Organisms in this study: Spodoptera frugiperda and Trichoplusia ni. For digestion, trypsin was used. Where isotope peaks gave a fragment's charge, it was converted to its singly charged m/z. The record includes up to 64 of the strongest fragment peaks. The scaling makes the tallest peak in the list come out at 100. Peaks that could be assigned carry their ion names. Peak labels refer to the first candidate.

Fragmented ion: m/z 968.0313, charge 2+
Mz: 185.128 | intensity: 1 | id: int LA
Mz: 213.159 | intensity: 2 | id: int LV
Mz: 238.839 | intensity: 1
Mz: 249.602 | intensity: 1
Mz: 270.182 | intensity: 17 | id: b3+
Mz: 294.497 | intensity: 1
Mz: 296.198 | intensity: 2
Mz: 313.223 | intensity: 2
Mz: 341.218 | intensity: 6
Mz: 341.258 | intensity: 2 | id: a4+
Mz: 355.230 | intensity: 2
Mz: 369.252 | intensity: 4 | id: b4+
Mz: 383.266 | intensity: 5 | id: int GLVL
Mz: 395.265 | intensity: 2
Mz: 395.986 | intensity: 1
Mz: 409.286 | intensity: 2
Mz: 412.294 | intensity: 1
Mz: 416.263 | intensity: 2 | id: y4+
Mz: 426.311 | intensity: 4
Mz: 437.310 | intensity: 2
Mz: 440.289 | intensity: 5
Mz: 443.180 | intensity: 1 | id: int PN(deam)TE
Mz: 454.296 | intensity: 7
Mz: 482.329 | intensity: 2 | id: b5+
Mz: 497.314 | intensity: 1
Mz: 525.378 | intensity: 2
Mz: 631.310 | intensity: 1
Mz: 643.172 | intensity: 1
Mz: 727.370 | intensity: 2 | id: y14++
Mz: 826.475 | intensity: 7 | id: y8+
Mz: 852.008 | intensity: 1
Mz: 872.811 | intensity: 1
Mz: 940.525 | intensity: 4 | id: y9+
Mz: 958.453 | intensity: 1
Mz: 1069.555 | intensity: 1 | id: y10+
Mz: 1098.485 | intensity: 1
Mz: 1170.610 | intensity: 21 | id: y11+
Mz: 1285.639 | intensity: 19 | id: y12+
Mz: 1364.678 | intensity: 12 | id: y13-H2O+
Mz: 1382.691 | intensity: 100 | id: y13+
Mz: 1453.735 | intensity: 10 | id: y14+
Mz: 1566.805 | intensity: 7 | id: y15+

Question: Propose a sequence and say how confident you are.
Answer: VGLVLAPN(deam)TENPALEAAVR
ID confidence: very high